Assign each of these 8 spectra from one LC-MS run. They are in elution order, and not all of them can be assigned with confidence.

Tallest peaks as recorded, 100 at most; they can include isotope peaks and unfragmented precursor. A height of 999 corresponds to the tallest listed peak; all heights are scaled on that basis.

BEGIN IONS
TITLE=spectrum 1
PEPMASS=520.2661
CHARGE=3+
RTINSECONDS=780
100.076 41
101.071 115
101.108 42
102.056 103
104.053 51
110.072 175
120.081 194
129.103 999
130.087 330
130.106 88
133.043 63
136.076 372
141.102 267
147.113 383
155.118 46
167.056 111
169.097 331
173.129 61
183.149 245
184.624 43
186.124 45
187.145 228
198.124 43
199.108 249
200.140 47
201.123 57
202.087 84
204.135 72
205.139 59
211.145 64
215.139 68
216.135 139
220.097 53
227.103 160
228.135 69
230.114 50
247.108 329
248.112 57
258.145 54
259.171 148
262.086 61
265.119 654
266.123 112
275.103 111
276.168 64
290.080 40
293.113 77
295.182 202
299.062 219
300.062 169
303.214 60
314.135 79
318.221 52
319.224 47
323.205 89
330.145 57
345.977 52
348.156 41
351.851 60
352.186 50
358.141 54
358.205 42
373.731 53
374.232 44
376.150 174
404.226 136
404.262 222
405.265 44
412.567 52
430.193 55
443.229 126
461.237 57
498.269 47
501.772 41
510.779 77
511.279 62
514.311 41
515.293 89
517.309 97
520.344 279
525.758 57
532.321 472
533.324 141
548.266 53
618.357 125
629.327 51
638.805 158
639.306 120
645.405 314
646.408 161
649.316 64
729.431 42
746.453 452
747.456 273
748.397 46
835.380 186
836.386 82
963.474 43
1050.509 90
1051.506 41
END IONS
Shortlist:
1) APLPESKGETSGQEK picked at isotope +1 99%
Modifications: none; Share of listed intensity explained: 29%; Source protein: E3 ubiquitin-protein ligase RNF213 (Rnf213, E9Q555); Residues the ladder does not order: A1-P2, P4-E5, G8-E9, G12-E14
Fragment matches: 129.103 -> y1-H2O, 147.113 -> y1, 169.097 -> b2, 130.087 -> y1-NH3, 141.102 -> a2, 835.380 -> y8, 638.805 -> y12 2+, 443.229 -> y4-H2O, 639.306 -> y12 2+ iso1, 101.071 -> Q immonium, 102.056 -> E immonium, 1050.509 -> y10, 130.106 -> y1-H2O iso1, 836.386 -> y8 iso1, 649.316 -> y6, 525.758 -> y10 2+, 461.237 -> y4, 258.145 -> y2-H2O, 548.266 -> y5, 963.474 -> y9, 101.108 -> K immonium, 1051.506 -> y10 iso1

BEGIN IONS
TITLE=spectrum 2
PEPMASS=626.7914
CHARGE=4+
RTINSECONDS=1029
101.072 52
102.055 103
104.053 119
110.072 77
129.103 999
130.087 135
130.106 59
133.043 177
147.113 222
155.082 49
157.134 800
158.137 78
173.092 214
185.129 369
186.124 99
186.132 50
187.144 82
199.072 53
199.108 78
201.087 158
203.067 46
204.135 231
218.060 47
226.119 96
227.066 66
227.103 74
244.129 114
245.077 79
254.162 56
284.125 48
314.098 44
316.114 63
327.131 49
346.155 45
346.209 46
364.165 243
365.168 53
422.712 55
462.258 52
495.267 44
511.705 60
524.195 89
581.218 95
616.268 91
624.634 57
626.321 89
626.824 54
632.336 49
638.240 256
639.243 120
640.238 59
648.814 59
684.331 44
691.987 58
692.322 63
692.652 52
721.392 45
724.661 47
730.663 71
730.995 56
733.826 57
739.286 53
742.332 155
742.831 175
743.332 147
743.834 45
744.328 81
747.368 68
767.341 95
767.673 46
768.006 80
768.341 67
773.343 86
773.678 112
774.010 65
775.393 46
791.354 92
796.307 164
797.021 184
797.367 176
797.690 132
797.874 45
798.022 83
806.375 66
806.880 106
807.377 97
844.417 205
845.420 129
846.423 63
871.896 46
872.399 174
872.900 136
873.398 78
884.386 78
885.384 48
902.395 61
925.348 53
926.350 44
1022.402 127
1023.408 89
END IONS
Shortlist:
1) LAEDSDKMKPRHAPEGTGGC(cam)C(cam)GK picked at isotope +3 99%
Modifications: carbamidomethylation on C20 and carbamidomethylation on C21; Share of listed intensity explained: 71%; Source protein: Arsenite methyltransferase (As3mt, Q91WU5); Residues the ladder does not order: L1-A2, E3-K7, P10-A13
Fragment matches: 129.103 -> y1-H2O, 157.134 -> a2, 185.129 -> b2, 638.240 -> y6, 364.165 -> y3, 204.135 -> y2, 147.113 -> y1, 173.092 -> int. AE-CO, 844.417 -> b15-H2O 2+, 133.043 -> C(cam) immonium, 797.367 -> y15-H2O 2+, 742.831 -> y14 2+ iso1, 872.399 -> y16 2+ iso1, 796.307 -> y8, 201.087 -> int. AE, 742.332 -> y14 2+, 743.332 -> y14 2+ iso2, 872.900 -> y16 2+ iso2, 130.087 -> y1-NH3, 1022.402 -> y10, 639.243 -> y6 iso1, 104.053 -> M immonium, 244.129 -> int. DK, 806.880 -> y15 2+ iso1, 102.055 -> E immonium, 186.124 -> y2-H2O, 807.377 -> y15 2+ iso2, 581.218 -> y5, 1023.408 -> y10 iso1, 524.195 -> y4, 245.077 -> int. ED, 199.108 -> int. PE-CO, 873.398 -> y16 2+ iso3, 158.137 -> a2 iso1, 110.072 -> H immonium, 227.103 -> int. PE, 227.066 -> int. ED-H2O, 806.375 -> y15 2+, 316.114 -> int. AED, 511.705 -> y10 2+, 130.106 -> y1-H2O iso1, 254.162 -> int. PR, 925.348 -> y9, 365.168 -> y3 iso1, 739.286 -> y7, 462.258 -> int. PRHA, 186.132 -> b2 iso1, 284.125 -> int. PEG, 218.060 -> int. GC(cam), 203.067 -> int. DS, 871.896 -> y16 2+, 743.834 -> y14 2+ iso3, 346.155 -> y3-H2O, 797.874 -> y15-H2O 2+ iso1, 926.350 -> y9 iso1

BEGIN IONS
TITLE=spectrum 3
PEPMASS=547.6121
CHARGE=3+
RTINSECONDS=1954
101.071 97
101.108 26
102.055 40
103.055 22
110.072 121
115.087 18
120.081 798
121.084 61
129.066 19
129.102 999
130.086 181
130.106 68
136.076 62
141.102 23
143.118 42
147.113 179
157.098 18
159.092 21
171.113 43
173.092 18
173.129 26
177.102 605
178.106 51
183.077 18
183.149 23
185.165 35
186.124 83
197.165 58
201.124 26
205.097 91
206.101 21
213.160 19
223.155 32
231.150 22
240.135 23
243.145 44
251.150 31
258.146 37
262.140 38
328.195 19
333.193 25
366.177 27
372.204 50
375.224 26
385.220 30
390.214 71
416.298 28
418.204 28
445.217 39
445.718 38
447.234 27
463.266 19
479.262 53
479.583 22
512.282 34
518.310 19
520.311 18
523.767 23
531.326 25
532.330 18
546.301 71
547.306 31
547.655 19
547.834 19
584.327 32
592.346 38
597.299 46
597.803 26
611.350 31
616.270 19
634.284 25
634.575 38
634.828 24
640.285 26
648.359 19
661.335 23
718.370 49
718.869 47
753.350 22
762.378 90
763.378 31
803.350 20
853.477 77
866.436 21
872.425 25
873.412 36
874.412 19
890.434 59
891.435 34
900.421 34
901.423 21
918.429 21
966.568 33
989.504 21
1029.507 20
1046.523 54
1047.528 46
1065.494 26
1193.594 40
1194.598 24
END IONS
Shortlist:
1) GFGGKFGVQTDRQDK picked at isotope +1 99%
Modifications: none; Share of listed intensity explained: 68%; Source protein: Src substrate cortactin (Cttn, Q60598); Residues the ladder does not order: G1-F2, G3-K5, D11-Q13
Fragment matches: 129.102 -> y1-H2O, 120.081 -> F immonium, 177.102 -> a2, 130.086 -> y1-NH3, 147.113 -> y1, 101.071 -> Q immonium, 205.097 -> b2, 762.378 -> y6, 186.124 -> int. GK, 390.214 -> int. FGGK, 130.106 -> y1-H2O iso1, 121.084 -> F immonium iso1, 890.434 -> y7, 1046.523 -> y9, 178.106 -> a2 iso1, 718.370 -> y13 2+, 718.869 -> y13 2+ iso1, 1047.528 -> y9 iso1, 597.299 -> y10 2+, 243.145 -> int. GGK, 1193.594 -> y10, 262.140 -> y2, 873.412 -> y7-NH3, 891.435 -> y7 iso1, 763.378 -> y6 iso1, 447.234 -> b5, 101.108 -> K immonium, 597.803 -> y10 2+ iso1, 333.193 -> int. GKF, 872.425 -> y7-H2O, 1194.598 -> y10 iso1, 661.335 -> y5, 523.767 -> y9 2+, 989.504 -> y8, 206.101 -> b2 iso1, 1029.507 -> y9-NH3, 874.412 -> y7-NH3 iso1, 157.098 -> int. GV

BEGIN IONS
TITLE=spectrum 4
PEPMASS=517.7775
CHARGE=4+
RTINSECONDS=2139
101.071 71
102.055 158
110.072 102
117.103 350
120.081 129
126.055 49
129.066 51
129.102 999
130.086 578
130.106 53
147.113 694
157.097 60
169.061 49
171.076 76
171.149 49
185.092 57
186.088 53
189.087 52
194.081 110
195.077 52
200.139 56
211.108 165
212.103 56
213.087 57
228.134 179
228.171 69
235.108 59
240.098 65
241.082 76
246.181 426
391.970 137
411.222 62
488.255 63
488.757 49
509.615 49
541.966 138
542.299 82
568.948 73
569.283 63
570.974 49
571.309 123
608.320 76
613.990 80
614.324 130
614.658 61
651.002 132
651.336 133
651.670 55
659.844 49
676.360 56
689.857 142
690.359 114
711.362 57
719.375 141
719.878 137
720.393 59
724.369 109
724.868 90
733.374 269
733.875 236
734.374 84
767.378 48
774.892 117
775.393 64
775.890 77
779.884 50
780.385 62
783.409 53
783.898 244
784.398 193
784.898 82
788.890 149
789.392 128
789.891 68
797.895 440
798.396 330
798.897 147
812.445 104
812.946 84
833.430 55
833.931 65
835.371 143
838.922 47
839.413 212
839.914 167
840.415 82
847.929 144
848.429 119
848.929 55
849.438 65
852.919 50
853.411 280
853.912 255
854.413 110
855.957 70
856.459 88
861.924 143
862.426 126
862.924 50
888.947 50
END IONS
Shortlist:
1) VQESPSSRPERAPGLTEVK picked at isotope +1 99%
Modifications: none; Share of listed intensity explained: 39%; Source protein: RIKEN cDNA 2900026A02 gene (2900026A02Rik, A0A1B0GR85); Residues the ladder does not order: V1-Q2, S6-P13, G14-E17
Fragment matches: 129.102 -> y1-H2O, 147.113 -> y1, 130.086 -> y1-NH3, 246.181 -> y2, 853.411 -> b8-H2O, 228.134 -> b2, 211.108 -> b2-NH3, 102.055 -> E immonium, 541.966 -> y15 3+, 614.324 -> y17 3+ iso1, 571.309 -> y16 3+ iso1, 854.413 -> b8-H2O iso1, 812.445 -> y15 2+, 856.459 -> y16 2+ iso1, 812.946 -> y15 2+ iso1, 542.299 -> y15 3+ iso1, 613.990 -> y17 3+, 608.320 -> int. PERAPG, 101.071 -> Q immonium, 855.957 -> y16 2+, 228.171 -> y2-H2O, 614.658 -> y17 3+ iso2, 711.362 -> b13 2+, 200.139 -> a2, 130.106 -> y1-H2O iso1, 570.974 -> y16 3+, 509.615 -> y14 3+

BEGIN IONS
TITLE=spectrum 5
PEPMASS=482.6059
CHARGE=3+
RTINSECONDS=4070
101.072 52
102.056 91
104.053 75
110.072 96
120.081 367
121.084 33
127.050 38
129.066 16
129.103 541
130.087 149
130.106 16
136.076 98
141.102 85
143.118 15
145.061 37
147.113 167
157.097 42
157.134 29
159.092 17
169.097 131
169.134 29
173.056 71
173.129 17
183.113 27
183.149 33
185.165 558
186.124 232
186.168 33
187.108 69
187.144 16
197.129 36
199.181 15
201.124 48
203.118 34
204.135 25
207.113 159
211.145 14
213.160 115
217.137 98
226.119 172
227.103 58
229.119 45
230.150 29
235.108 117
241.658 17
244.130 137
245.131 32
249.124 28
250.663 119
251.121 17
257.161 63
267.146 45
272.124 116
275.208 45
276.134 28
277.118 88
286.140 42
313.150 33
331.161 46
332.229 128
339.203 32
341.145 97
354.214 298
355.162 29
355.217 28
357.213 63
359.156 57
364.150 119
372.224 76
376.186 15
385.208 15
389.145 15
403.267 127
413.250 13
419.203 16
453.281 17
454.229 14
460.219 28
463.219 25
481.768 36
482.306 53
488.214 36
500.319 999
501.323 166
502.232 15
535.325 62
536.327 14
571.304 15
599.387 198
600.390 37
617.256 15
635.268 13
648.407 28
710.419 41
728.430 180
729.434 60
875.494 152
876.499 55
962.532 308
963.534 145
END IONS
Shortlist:
1) VLN(deam)GVSFEVPAGKK 98%
Modifications: deamidation on N3; Precursor error: +2.3 ppm; Share of listed intensity explained: 83%; Source protein: Iron-sulfur clusters transporter ABCB7, mitochondrial (Abcb7, Q61102); Residues the ladder does not order: V1-L2, N3-G4
Fragment matches: 500.319 -> y5, 185.165 -> a2, 129.103 -> y1-H2O, 120.081 -> F immonium, 962.532 -> y9, 354.214 -> int. PAGK, 186.124 -> int. GK, 599.387 -> y6, 728.430 -> y7, 226.119 -> int. PAG, 147.113 -> y1, 501.323 -> y5 iso1, 207.113 -> int. SF-CO, 875.494 -> y8, 130.087 -> y1-NH3, 963.534 -> y9 iso1, 244.130 -> int. GVS, 169.097 -> int. PA, 332.229 -> y3, 403.267 -> y4, 250.663 -> y5 2+, 364.150 -> int. SFE, 235.108 -> int. SF, 272.124 -> int. N(deam)GV, 213.160 -> b2, 102.056 -> E immonium, 277.118 -> int. FE, 141.102 -> int. PA-CO, 173.056 -> int. N(deam)G, 187.108 -> int. VS, 257.161 -> int. AGK, 357.213 -> a4, 729.434 -> y7 iso1, 359.156 -> int. N(deam)GVS, 876.499 -> y8 iso1, 101.072 -> int. AG-CO, 201.124 -> int. LN(deam)-CO, 229.119 -> int. LN(deam), 275.208 -> y2, 157.097 -> int. GV, 286.140 -> int. LN(deam)G, 710.419 -> y7-H2O, 145.061 -> int. N(deam)G-CO, 600.390 -> y6 iso1, 197.129 -> int. VP, 121.084 -> F immonium iso1, 186.168 -> a2 iso1, 245.131 -> int. GVS iso1, 169.134 -> int. VP-CO, 249.124 -> int. FE-CO, 355.217 -> int. PAGK iso1, 463.219 -> int. VSFE, 130.106 -> y1-H2O iso1, 129.066 -> int. AG, 571.304 -> b6, 376.186 -> int. FEV, 385.208 -> b4

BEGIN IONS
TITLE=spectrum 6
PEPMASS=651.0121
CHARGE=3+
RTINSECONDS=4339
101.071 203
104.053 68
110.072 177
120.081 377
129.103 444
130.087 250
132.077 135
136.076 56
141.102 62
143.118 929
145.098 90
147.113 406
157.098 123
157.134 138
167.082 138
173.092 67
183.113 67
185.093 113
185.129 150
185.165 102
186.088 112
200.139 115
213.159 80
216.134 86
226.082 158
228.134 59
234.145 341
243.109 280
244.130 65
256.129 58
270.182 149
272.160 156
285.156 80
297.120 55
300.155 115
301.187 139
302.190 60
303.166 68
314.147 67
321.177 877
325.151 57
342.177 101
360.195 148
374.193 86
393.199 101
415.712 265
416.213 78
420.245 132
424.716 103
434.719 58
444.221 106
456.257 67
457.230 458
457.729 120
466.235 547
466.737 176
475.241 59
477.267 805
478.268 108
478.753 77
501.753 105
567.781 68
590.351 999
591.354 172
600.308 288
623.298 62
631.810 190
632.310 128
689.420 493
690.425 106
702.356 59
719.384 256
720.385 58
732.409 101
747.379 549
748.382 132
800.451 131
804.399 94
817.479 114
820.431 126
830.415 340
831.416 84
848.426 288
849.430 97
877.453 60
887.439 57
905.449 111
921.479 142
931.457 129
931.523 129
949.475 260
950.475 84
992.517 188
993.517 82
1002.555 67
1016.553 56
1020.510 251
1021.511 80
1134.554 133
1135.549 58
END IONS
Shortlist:
1) (cam)-IERSGFTTANQVLGVSSK 85%
2) another sequence or form 15%
Modifications: carbamidomethylation on the N-terminus; Precursor error: -1.3 ppm; Share of listed intensity explained: 81%; Source protein: Microsomal triglyceride transfer protein large subunit (Mttp, O08601); Residues the ladder does not order: I1-E2, S4-G5
Fragment matches: 590.351 -> y6, 143.118 -> a1, 321.177 -> y3, 477.267 -> y5, 747.379 -> b6, 466.235 -> b8-H2O 2+, 689.420 -> y7, 129.103 -> y1-H2O, 147.113 -> y1, 120.081 -> F immonium, 234.145 -> y2, 830.415 -> b7-H2O, 600.308 -> b5, 848.426 -> b7, 243.109 -> int. NQ, 415.712 -> b7-H2O 2+, 949.475 -> b8, 719.384 -> a6, 1020.510 -> b9, 130.087 -> y1-NH3, 101.071 -> Q immonium, 631.810 -> b11 2+, 992.517 -> a9, 466.737 -> b8-H2O 2+ iso1, 591.354 -> y6 iso1, 272.160 -> a2, 270.182 -> int. VLG, 921.479 -> a8, 1134.554 -> b10, 420.245 -> y4, 748.382 -> b6 iso1, 800.451 -> y8-NH3, 931.457 -> b8-H2O, 931.523 -> y9, 632.310 -> b11 2+ iso1, 820.431 -> a7, 157.098 -> int. GV, 200.139 -> int. QV-CO, 300.155 -> b2, 817.479 -> y8, 186.088 -> int. AN, 478.268 -> y5 iso1, 690.425 -> y7 iso1, 501.753 -> b9-H2O 2+, 424.716 -> b7 2+, 185.165 -> int. VL-CO, 342.177 -> int. NQV, 849.430 -> b7 iso1, 145.098 -> int. TA-CO, 374.193 -> b6 2+, 216.134 -> y2-H2O, 950.475 -> b8 iso1, 831.416 -> b7-H2O iso1, 993.517 -> a9 iso1, 213.159 -> int. VL, 1021.511 -> b9 iso1, 416.213 -> b7-H2O 2+ iso1, 303.166 -> y3-H2O, 567.781 -> b10 2+, 173.092 -> int. TA, 314.147 -> int. ANQ, 456.257 -> b3, 1002.555 -> y10, 244.130 -> int. GVS, 623.298 -> b11-NH3 2+, 228.134 -> int. QV, 475.241 -> b8 2+, 720.385 -> a6 iso1, 1135.549 -> b10 iso1

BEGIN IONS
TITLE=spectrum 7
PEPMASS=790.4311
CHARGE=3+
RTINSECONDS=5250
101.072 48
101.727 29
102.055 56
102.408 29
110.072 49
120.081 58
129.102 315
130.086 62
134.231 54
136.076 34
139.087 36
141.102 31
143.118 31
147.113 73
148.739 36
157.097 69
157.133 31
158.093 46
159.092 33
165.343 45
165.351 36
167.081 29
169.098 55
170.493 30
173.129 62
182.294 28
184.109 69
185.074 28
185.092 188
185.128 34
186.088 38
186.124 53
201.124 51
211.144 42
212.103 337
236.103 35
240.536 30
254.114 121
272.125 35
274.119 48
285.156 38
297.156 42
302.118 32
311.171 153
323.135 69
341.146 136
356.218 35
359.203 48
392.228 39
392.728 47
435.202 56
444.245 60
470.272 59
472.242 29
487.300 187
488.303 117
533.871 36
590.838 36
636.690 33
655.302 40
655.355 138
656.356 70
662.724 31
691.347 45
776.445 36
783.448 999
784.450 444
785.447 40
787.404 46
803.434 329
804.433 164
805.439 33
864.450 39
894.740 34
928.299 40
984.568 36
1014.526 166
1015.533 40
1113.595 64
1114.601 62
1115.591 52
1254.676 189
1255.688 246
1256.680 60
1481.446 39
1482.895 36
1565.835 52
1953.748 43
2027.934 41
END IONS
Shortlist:
1) KMTSLELPNVPSSSLPAQPSRK picked at isotope +2 90%
Modifications: none; Share of listed intensity explained: 56%; Source protein: Charged multivesicular body protein 4c (Chmp4c, Q9D7F7); Residues the ladder does not order: K1-L7, P8-N9, P11-L15, P16-Q18, P19-R21
Fragment matches: 783.448 -> y7, 784.450 -> y7 iso1, 803.434 -> b7, 129.102 -> y1-H2O, 1255.688 -> y12 iso1, 1254.676 -> y12, 487.300 -> y4, 1014.526 -> b9, 804.433 -> b7 iso1, 311.171 -> int. PNV, 254.114 -> int. PSS-H2O, 488.303 -> y4 iso1, 147.113 -> y1, 1113.595 -> b10, 130.086 -> y1-NH3, 1114.601 -> b10 iso1, 470.272 -> y4-NH3, 102.055 -> E immonium, 101.072 -> Q immonium, 392.728 -> y7 2+ iso1, 297.156 -> int. PAQ, 785.447 -> y7 iso2, 1015.533 -> b9 iso1, 392.228 -> y7 2+, 356.218 -> int. LEL, 272.125 -> int. PSS, 805.439 -> b7 iso2, 472.242 -> int. PSSSL

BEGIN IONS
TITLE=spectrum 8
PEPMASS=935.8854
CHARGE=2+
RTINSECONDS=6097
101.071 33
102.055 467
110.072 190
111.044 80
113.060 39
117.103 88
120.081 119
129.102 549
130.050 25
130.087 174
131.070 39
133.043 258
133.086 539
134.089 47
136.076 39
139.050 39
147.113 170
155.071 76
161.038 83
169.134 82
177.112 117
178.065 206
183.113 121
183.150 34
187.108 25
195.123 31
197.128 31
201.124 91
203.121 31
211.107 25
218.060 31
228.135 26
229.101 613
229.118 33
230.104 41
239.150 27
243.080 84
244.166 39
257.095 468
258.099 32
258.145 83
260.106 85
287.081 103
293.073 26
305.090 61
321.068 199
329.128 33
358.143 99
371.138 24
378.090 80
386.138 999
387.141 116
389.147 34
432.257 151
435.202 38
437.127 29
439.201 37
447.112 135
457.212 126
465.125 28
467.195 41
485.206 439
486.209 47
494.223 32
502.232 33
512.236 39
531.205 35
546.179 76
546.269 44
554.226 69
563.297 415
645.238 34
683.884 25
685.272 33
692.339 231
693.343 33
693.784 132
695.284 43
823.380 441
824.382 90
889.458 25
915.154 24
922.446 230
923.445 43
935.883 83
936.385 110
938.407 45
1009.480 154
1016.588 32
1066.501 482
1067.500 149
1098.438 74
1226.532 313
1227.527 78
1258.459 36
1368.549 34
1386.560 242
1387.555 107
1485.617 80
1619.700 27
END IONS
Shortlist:
1) C(pyrocam)IEVC(cam)C(cam)GSVMEMREK 75%
2) another sequence or form 25%
Fragment matches: 386.138 -> b3, 229.101 -> a2, 129.102 -> y1-H2O, 1066.501 -> y9, 257.095 -> b2, 102.055 -> E immonium, 823.380 -> y6, 485.206 -> b4, 563.297 -> y4, 1226.532 -> y10, 133.043 -> C(cam) immonium, 1386.560 -> y11, 692.339 -> y5, 922.446 -> y7, 321.068 -> int. C(cam)C(cam), 130.087 -> y1-NH3, 147.113 -> y1, 1009.480 -> y8, 432.257 -> y3, 1067.500 -> y9 iso1, 693.784 -> y11 2+, 457.212 -> a4, 387.141 -> b3 iso1, 936.385 -> p 2+ iso1, 1387.555 -> y11 iso1, 287.081 -> int. C(cam)GS-H2O, 358.143 -> a3, 201.124 -> int. EV-CO, 824.382 -> y6 iso1, 260.106 -> int. VC(cam), 258.145 -> y2-H2O, 935.883 -> p 2+, 378.090 -> int. C(cam)C(cam)G, 1227.527 -> y10 iso1, 305.090 -> int. C(cam)GS, 486.209 -> b4 iso1, 546.269 -> y4-NH3, 923.445 -> y7 iso1, 467.195 -> b4-H2O, 230.104 -> a2 iso1, 645.238 -> b5, 389.147 -> int. EVC(cam), 1368.549 -> y11-H2O, 229.118 -> int. EV, 502.232 -> int. IEVC(cam), 693.343 -> y5 iso1, 685.272 -> y11-NH3 2+, 258.099 -> b2 iso1, 218.060 -> int. C(cam)G, 465.125 -> int. C(cam)C(cam)GS, 293.073 -> int. C(cam)C(cam)-CO, 187.108 -> int. SV, 211.107 -> int. EV-H2O, 371.138 -> int. EVC(cam)-H2O

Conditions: The sample originates from Mus musculus. Epithelial cells were lysed in boiling SDS buffer, digested with LysC by FASP and fractionated by SAX into pH fractions. Mucus samples were prepared by FASP with guanidinium chloride. Analysis was by nanoLC-MS/MS on a Q Exactive. Experimental condition: fraction: SAX fraction pH 11. Acquired with HCD fragmentation.